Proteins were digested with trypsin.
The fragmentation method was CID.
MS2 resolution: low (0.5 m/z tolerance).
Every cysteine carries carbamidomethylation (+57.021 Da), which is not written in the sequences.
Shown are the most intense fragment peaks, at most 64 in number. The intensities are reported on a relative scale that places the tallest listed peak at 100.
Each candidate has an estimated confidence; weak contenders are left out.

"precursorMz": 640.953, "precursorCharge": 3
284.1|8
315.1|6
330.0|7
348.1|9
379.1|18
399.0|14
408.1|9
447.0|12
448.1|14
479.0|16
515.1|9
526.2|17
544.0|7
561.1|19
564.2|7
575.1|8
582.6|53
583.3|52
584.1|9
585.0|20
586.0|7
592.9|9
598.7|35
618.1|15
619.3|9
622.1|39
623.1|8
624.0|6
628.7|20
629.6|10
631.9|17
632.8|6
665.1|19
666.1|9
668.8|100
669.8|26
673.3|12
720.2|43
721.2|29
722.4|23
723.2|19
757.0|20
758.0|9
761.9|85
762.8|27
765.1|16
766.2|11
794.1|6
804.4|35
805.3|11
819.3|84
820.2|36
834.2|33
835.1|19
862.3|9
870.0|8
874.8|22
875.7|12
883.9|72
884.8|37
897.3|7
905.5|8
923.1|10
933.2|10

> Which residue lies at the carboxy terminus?
The residue is lysine (K).

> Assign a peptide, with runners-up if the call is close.
* GPEDWGDLKEEWATCK - 99%

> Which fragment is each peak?
y11(2+) = 668.8, y12(2+) = 761.9, y13(2+) = 819.3, y14(2+) = 883.9, y9(2+) = 582.6, y15(3+) = 622.1, b7 or b13(2+) = 757.0, b11(2+) = 628.7, b5 = 585.0, y5 = 665.1, y8(2+) = 526.2, y4 = 479.0, b4 = 399.0, y7 = 923.1, y3 = 408.1, y5 M+1 = 666.1, b3 = 284.1, b8 = 870.0, b5 M+1 = 586.0, b10(2+) = 564.2, y6 = 794.1

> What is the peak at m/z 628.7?
Peak at m/z 628.7, assigned b11(2+): the first 11 residues (GPEDWGDLKEE), charge 2+.